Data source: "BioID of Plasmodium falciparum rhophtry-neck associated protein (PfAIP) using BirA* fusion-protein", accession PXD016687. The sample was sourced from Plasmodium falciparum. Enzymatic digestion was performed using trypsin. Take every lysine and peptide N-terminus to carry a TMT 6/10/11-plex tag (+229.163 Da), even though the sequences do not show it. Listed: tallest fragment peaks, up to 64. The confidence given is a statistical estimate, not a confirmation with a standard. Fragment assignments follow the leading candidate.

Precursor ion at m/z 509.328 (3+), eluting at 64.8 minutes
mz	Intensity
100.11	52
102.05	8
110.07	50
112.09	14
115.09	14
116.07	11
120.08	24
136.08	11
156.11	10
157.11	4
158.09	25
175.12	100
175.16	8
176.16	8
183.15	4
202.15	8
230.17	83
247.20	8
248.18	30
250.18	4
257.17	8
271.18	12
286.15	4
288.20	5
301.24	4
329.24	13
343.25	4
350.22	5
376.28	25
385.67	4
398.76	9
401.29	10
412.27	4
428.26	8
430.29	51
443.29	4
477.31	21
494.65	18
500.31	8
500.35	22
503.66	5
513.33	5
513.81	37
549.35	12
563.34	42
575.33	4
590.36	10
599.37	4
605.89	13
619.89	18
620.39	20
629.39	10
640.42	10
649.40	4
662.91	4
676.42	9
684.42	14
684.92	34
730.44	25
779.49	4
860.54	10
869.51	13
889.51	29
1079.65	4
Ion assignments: 102.05 -> immonium E, 112.09 -> immonium R-NH3, 157.11 -> y1-H2O, 158.09 -> y1-NH3, 175.12 -> y1, 230.17 -> whole tag, 271.18 -> y2-NH3, 288.20 -> y2, 301.24 -> a1, 329.24 -> b1, 398.76 -> b5 2+, 401.29 -> y3, 412.27 -> b2-H2O, 430.29 -> b2, 500.31 -> y8 2+, 500.35 -> y4, 503.66 -> p-NH3 3+, 513.81 -> b7 2+, 563.34 -> b8 2+, 590.36 -> y10-H2O 2+, 599.37 -> y10 2+, 619.89 -> b9 2+, 620.39 -> b9 2+ iso1, 629.39 -> y5, 640.42 -> b4, 676.42 -> b10 2+, 730.44 -> y6, 779.49 -> b5-NH3, 869.51 -> y7-NH3, 1079.65 -> y9-NH3
What it could be:
- VTPIRTEVIIR (almost certain)
PTMs: only the fixed ones
Molecular formula: C66[13C]4H125N18[15N]O18
Bonds covered: 10 of 10
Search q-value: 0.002
Measured neutral mass: 1524.962 Da